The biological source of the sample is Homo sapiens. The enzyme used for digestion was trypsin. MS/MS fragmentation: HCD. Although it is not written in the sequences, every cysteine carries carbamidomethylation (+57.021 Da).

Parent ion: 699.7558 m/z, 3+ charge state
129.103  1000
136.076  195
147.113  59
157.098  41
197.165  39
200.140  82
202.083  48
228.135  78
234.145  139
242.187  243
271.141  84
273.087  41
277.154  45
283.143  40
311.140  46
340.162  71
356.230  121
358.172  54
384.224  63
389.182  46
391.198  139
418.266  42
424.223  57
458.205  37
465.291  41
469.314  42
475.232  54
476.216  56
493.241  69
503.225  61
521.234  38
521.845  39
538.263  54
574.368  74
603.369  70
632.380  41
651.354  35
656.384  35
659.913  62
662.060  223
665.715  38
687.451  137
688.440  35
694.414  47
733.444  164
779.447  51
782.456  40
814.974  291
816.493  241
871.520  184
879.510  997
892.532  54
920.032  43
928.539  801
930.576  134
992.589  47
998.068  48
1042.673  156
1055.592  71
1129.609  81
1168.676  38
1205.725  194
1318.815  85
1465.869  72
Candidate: LKNLYFLYLIELRALSK
Certainty: confident
Other possibilities: none
Chemical formula: C102H165N23O24
Mass error: +2.8 ppm
Matched intensity: 70%
Neutral mass: 2096.246 Da
Order taken from the database: A14-L15
Labelled peaks:
147.113  y1 +K
234.145  y2 +S
418.266  y4 +AL
574.368  y5 +R
687.451  y6 +L
816.493  y7 +E
465.291  y8^2 +I
1042.673  y9 +L
1205.725  y10 +Y
603.369  y10^2
1318.815  y11 +L
659.913  y11^2
1465.869  y12 +F
733.444  y12^2
814.974  y13^2 +Y
871.520  y14^2 +L
928.539  y15^2 +N
992.589  y16^2 +K
662.060  y16^3
242.187  b2 +LK
356.230  b3 +N
469.314  b4 +L
632.380  b5 +Y
779.447  b6 +F
892.532  b7 +L
1055.592  b8 +Y
1168.676  b9 +L
129.103  y1-18
920.032  y15-17^2
200.140  internal NL-28
228.135  internal NL
277.154  internal LY
283.143  internal YF-28
311.140  internal YF
391.198  internal NLY
424.223  internal LYF
538.263  internal NLYF
136.076  imm. Y